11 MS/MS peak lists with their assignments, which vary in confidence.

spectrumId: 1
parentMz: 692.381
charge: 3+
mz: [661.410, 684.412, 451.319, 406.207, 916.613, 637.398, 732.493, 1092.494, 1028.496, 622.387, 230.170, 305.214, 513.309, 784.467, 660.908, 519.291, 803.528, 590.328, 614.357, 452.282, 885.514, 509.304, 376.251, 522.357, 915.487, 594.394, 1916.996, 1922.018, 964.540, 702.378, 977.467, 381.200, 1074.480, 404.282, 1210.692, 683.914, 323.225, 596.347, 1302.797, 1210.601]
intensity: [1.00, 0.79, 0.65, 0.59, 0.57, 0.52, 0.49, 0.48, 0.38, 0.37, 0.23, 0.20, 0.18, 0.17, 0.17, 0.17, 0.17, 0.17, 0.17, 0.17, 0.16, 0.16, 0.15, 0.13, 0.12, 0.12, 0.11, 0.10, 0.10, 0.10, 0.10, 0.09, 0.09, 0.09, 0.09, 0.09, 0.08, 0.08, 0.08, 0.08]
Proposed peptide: no confident match
Precursor neutral mass: 2074.121 Da

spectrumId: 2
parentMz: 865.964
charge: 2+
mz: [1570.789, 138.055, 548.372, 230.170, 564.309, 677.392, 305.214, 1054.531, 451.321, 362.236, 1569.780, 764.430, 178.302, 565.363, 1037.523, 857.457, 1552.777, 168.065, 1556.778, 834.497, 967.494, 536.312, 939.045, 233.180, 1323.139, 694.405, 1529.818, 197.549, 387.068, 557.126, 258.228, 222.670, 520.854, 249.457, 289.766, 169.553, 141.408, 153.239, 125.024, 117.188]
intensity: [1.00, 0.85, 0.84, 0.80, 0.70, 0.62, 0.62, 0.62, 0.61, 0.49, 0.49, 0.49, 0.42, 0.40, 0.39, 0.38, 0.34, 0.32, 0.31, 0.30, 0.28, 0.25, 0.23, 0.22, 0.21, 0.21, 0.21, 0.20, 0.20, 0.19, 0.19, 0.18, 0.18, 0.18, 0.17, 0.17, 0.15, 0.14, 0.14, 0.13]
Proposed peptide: unassigned
Precursor neutral mass: 1729.913 Da

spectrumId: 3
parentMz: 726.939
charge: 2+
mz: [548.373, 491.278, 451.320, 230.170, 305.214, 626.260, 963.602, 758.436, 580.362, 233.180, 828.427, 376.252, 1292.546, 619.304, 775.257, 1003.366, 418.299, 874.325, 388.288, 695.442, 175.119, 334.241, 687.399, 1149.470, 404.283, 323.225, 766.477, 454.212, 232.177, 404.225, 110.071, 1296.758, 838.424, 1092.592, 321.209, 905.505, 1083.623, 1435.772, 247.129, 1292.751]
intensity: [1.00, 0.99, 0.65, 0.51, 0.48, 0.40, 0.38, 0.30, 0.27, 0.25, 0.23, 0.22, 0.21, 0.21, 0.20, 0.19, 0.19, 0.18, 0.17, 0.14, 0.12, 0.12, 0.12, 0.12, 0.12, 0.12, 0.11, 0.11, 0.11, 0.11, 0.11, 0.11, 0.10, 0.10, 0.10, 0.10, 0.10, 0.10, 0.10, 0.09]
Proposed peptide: (tmtpro)-GEGLPFPK(tmtpro)
Estimated probability: 55%
Precursor neutral mass: 1451.863 Da
Assignments:
tag ion	305.214
a1	334.241
y1	451.320
b2	491.278
y2	548.373
y3	695.442
b5	758.436
b6	905.505

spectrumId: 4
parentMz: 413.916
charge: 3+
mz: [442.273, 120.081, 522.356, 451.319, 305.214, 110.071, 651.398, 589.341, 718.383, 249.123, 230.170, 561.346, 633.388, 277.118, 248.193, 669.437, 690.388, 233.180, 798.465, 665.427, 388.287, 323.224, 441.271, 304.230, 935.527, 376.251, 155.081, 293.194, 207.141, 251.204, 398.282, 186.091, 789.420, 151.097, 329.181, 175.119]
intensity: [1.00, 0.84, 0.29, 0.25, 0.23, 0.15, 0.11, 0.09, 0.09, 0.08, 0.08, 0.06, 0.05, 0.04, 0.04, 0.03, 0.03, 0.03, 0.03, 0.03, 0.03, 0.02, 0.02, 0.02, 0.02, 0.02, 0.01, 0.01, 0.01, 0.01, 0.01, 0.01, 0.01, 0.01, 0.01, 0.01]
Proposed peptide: no confident match
Precursor neutral mass: 1238.726 Da

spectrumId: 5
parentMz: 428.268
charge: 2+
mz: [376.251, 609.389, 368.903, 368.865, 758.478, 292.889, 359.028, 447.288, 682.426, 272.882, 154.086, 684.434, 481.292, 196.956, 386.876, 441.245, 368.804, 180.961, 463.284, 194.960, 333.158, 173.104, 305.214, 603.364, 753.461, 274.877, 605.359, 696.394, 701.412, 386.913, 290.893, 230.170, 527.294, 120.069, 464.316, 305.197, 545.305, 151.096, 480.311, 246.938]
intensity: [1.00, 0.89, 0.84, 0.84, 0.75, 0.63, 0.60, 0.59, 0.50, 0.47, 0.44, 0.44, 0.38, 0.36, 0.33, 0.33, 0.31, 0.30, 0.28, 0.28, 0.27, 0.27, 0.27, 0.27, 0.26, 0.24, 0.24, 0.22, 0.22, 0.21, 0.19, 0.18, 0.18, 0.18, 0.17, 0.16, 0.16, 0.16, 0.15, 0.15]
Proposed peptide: unknown
Precursor neutral mass: 854.521 Da

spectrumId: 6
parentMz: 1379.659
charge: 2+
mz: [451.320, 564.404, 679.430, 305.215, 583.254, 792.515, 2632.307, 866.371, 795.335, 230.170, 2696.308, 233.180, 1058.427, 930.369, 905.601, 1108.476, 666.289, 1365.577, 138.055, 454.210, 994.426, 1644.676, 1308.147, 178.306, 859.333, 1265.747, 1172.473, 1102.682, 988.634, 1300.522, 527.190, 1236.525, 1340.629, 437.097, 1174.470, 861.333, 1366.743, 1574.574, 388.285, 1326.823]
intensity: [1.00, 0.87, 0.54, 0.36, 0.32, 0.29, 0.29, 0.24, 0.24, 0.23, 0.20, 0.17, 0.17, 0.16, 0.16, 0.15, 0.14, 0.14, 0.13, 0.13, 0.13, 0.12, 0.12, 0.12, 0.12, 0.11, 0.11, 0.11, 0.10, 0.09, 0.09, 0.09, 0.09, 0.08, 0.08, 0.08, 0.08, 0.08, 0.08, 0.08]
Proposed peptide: [+304.2071]-C[+45.9877]EM[+15.9949]EAQNQEYNM[+15.9949]LLDIK[+304.2071]
Estimated probability: 90%
Precursor neutral mass: 2757.303 Da
Assignments:
tag ion	305.215
y1	451.320
b1	454.210
y2	564.404
b2	583.254
b3-CH4SO	666.289
y3	679.430
y4	792.515
b4-CH4SO	795.335
b4	859.333
b5-CH4SO	866.371
y5	905.601
b5	930.369
y6-CH4SO	988.634
b6-CH4SO	994.426
b6	1058.427
y7-CH4SO	1102.682
b7-CH4SO	1108.476
b7	1172.473
b8-CH4SO	1236.525
y8-CH4SO	1265.747
b8	1300.522
b9-CH4SO	1365.577

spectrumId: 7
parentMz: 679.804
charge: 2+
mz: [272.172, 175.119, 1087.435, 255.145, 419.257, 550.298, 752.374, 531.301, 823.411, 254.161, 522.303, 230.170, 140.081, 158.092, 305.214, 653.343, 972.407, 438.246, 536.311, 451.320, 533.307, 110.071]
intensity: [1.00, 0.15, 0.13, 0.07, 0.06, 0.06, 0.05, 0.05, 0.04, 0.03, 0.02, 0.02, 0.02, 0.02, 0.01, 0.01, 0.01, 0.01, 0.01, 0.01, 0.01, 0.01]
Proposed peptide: [+304.2071]-NMMAAC[+45.9877]DPR
Estimated probability: 90%
Precursor neutral mass: 1357.593 Da
Assignments:
y1-NH3	158.092
y1	175.119
y2-H2O	254.161
y2-NH3	255.145
y2	272.172
tag ion	305.214
b1	419.257
a2	522.303
b2	550.298
a3	653.343
b4	752.374
b5	823.411
b6	972.407
b7	1087.435

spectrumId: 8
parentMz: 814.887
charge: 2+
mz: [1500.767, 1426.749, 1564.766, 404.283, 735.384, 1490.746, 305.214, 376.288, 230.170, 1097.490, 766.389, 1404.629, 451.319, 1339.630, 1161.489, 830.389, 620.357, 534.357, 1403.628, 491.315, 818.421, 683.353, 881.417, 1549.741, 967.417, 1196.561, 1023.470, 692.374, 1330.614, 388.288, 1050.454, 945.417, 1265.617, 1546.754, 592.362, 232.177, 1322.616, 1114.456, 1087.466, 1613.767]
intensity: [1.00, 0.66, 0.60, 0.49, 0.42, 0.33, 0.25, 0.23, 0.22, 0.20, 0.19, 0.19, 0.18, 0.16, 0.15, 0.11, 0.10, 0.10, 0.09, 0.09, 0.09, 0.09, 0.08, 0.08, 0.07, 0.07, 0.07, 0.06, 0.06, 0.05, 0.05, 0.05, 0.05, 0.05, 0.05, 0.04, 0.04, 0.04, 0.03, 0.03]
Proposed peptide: [+304.2071]-VSEDM[+15.9949]C[+45.9877]M[+15.9949]K[+304.2071]
Estimated probability: 90%
Precursor neutral mass: 1627.759 Da
Assignments:
tag ion	305.214
a1	376.288
b1	404.283
y1	451.319
b2	491.315
y2-CH4SO	534.357
a3	592.362
b3	620.357
y3-CH4SO	683.353
b4	735.384
b5-CH4SO	818.421
y4-CH4SO	830.389
y5-CH4SO	945.417
b6-CH4SO	967.417
b7-CH4SO	1114.456
y7-CH4SO	1161.489

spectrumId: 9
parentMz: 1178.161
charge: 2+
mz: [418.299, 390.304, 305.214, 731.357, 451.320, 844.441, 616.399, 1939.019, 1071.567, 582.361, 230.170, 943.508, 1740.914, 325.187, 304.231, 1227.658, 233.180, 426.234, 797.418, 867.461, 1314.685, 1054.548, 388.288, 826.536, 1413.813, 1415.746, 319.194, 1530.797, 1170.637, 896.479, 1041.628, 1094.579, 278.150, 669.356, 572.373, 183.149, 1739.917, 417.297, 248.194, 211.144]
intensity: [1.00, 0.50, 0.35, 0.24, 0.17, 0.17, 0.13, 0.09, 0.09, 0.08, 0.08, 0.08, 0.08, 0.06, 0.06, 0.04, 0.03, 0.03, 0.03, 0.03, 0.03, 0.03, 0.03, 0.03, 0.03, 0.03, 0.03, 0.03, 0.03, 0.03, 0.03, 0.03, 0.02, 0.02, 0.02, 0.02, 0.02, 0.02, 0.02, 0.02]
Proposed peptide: [+304.2071]-IPTPLNTSGVQVIC[+45.9877]MK[+304.2071]
Estimated probability: 90%
Precursor neutral mass: 2354.307 Da
Assignments:
int PL-CO	183.149
int PL	211.144
tag ion	305.214
int PLN	325.187
a1	390.304
b1	418.299
int TPLN	426.234
y1	451.320
y2	582.361
b3	616.399
y3	731.357
b5	826.536
y4	844.441
y5	943.508
b7	1041.628
y6-NH3	1054.548
y6	1071.567
y7	1170.637
y8	1227.658
y9	1314.685
y10	1415.746
y13	1739.917

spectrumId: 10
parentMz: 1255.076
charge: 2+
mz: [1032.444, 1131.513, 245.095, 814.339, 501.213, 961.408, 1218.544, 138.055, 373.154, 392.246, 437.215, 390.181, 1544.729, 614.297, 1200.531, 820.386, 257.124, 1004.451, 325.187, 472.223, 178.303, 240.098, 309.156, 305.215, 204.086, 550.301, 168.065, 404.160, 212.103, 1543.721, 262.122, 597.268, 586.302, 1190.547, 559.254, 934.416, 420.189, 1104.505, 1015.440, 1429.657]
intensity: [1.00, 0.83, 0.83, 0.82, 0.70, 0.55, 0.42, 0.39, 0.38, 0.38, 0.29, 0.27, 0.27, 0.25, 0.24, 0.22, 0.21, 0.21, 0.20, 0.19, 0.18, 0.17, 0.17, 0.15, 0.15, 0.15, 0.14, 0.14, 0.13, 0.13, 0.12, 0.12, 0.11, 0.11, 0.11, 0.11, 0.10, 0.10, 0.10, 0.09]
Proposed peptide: [+304.2071]-STGC[+45.9877]DFAVSPNLM[+15.9949]PM[+15.9949]QQIST
Estimated probability: 90%
Precursor neutral mass: 2508.137 Da
Assignments:
int PN	212.103
int M[+15.9949]P	245.095
int QQ	257.124
tag ion	305.215
int PNL	325.187
int PM[+15.9949]Q	373.154
b1	392.246
int M[+15.9949]QQ	404.160
int PNLM[+15.9949]	472.223
int PM[+15.9949]QQ	501.213
int PM[+15.9949]QQI	614.297
b5	814.339
y7	820.386
b6	961.408
a7	1004.451
b7	1032.444
b8	1131.513
a9	1190.547
b9-H2O	1200.531
b9	1218.544

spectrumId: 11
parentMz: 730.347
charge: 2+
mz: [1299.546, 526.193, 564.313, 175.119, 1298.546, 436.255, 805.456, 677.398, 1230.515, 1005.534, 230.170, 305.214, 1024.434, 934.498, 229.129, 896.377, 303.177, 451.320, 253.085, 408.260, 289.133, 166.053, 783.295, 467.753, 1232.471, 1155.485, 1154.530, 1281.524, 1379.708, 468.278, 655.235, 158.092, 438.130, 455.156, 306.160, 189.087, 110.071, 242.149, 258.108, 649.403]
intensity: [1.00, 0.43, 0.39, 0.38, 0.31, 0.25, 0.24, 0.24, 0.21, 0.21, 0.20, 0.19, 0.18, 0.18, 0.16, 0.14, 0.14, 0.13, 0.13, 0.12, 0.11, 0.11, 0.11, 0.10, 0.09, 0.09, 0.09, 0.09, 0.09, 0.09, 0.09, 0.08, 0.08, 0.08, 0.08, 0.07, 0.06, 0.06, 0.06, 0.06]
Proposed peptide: [+304.2071]-MQLQEAC[+45.9877]MR
Estimated probability: 90%
Precursor neutral mass: 1458.679 Da
Assignments:
y1-NH3	158.092
y1	175.119
int QL	242.149
int QE	258.108
y2-NH3	289.133
tag ion	305.214
y2	306.160
a1	408.260
b1	436.255
y3-NH3	438.130
y3	455.156
y4	526.193
b2	564.313
a3	649.403
y5	655.235
b3	677.398
y6	783.295
b4	805.456
y7	896.377
b5	934.498
b6	1005.534
y8	1024.434
b7	1154.530

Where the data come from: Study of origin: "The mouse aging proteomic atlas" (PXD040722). This sample is of Mus musculus origin. Tissue pulverised in liquid nitrogen; whole-tissue lysate in Laemmli buffer or low-soluble fraction after SDS/water washes; S-Trap trypsin digestion, TMT16plex labelling, high-pH RP fractionation; nano-LC C18 on Orbitrap Fusion Lumos, positive DDA. The proteins were cleaved with trypsin. The data come from Orbitrap Fusion Lumos.